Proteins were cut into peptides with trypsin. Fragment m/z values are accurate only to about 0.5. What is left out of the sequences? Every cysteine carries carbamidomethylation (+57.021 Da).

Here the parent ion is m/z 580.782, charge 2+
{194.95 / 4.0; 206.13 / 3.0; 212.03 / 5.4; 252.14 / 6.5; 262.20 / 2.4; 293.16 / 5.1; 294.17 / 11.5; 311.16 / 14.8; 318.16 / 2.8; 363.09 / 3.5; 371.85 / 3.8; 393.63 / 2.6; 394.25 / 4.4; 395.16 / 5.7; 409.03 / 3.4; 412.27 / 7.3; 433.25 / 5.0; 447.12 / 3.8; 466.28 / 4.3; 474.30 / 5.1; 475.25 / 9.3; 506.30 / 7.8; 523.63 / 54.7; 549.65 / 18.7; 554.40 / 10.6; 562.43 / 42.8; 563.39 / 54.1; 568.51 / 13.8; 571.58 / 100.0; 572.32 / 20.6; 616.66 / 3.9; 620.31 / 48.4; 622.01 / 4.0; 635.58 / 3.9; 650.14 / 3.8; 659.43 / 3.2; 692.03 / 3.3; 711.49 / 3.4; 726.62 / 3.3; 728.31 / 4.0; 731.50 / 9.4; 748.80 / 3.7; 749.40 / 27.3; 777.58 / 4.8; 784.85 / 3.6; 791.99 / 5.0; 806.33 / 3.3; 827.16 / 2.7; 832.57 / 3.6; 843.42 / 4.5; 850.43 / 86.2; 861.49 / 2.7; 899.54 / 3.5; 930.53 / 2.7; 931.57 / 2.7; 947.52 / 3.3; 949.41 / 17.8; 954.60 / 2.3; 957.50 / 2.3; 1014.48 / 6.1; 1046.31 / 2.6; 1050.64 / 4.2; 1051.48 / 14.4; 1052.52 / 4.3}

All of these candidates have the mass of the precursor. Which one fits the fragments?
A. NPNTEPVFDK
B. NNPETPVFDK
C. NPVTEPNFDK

C fits best.

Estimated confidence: 0.99
Peak assignments: 212.03 is b2; 262.20 is y2; 293.16 is b3-H2O; 294.17 is b3-NH3; 311.16 is b3; 394.25 is b4-H2O; 395.16 is b4-NH3; 412.27 is b4; 475.25 is y8(2+); 506.30 is y4-NH3; 523.63 is y9(2+); 571.58 is p-H2O(2+); 620.31 is y5; 749.40 is y6; 850.43 is y7; 899.54 is b8; 931.57 is y8-H2O; 949.41 is y8; 1014.48 is b9